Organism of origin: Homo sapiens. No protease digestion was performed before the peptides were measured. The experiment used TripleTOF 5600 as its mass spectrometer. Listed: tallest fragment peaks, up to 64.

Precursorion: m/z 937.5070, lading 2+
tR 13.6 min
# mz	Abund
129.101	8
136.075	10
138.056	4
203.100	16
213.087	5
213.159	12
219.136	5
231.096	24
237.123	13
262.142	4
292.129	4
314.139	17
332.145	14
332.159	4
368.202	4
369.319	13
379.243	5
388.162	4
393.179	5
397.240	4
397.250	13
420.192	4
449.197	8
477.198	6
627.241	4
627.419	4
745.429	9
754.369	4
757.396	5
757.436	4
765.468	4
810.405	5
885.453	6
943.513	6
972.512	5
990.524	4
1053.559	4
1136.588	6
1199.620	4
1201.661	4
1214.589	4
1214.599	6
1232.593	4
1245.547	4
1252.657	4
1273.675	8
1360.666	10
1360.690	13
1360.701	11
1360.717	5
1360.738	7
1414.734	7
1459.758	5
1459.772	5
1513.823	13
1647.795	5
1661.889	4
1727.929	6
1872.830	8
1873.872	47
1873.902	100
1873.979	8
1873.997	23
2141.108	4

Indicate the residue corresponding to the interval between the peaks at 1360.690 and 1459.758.
Spacing 99.068 -> valine (V), residue mass 99.068.

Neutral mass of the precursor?
Taking the proton mass 1.00728 off the m/z and then multiplying by 2 gives 1872.999 Da.

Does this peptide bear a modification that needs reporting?
No, there is none to report.

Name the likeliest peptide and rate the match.
- VITTVSHYLDREVVDK | 0.99

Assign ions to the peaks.
129.101 y1-H2O, 136.075 Y immonium, 213.159 b2, 262.142 y2, 397.240 b4-H2O, 745.429 y6, 757.396 b13^2, 1136.588 y9, 1273.675 y10, 1360.690 y11, 1414.734 b12, 1459.758 y12, 1513.823 b13, 1661.889 y14, 1727.929 b15, 1873.997 prec

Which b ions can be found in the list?
b2, b12, b13 and b15.

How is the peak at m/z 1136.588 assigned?
That peak, m/z 1136.588, is y9: the last 9 residues (YLDREVVDK), charge 1+.

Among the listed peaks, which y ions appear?
y2, y6, y9, y10, y11, y12 and y14.